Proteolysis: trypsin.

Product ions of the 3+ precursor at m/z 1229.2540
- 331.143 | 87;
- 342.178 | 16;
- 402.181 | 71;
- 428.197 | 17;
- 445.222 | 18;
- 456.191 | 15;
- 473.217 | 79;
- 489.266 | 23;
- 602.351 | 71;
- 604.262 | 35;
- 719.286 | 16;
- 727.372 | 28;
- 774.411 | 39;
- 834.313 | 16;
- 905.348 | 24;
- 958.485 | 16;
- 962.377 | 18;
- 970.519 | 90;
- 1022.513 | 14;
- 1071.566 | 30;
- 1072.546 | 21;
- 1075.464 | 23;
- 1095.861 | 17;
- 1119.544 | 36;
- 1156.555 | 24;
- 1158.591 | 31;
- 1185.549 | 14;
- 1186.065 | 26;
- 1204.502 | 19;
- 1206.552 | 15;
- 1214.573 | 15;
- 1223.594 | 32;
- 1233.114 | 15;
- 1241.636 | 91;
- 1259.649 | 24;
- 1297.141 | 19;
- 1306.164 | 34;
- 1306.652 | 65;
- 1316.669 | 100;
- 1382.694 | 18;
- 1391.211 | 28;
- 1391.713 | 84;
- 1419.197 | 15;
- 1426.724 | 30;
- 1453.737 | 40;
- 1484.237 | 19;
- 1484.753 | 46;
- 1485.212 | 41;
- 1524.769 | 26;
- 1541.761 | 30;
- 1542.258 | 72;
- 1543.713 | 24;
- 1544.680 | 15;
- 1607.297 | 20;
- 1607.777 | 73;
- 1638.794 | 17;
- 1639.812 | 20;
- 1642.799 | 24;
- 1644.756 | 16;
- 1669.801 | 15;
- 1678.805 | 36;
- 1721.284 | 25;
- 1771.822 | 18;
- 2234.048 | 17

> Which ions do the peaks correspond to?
[(489.266, "y4"), (602.351, "y5"), (774.411, "y7"), (970.519, "y9"), (1071.566, "y10"), (1158.591, "y11"), (1259.649, "y12"), (1316.669, "y13"), (1453.737, "y14"), (727.372, "y14(2+)"), (1524.769, "y15"), (1638.794, "y16"), (1241.636, "y23(2+)"), (1306.164, "y24(2+)"), (1391.211, "y26(2+)"), (1426.724, "y27(2+)"), (1484.237, "y28(2+)"), (1541.761, "y29(2+)"), (1607.297, "y30(2+)"), (1642.799, "y31(2+)"), (331.143, "b3"), (402.181, "b4"), (473.217, "b5"), (604.262, "b6"), (719.286, "b7"), (834.313, "b8"), (905.348, "b9"), (962.377, "b10"), (1075.464, "b11"), (1204.502, "b12"), (1544.680, "b15"), (1771.822, "b17"), (1185.549, "b22(2+)"), (1485.212, "b29(2+)"), (1233.114, "y23-NH3(2+)"), (1297.141, "y24-H2O(2+)"), (1382.694, "y26-NH3(2+)"), (1669.801, "y32-NH3(2+)"), (456.191, "b5-NH3"), (445.222, "a5"), (1223.594, "prec-NH3(3+)"), (1391.713, "y26(2+) isotope"), (1542.258, "y29(2+) isotope")]

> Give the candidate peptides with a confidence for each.
AMQAAMDDAGIEPKDVQYLNAHGTSTPVGDLNEVK, probability 99%

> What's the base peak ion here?
The ion at m/z 1316.669 is y13, corresponding to the last 13 residues (GTSTPVGDLNEVK), charge 1+.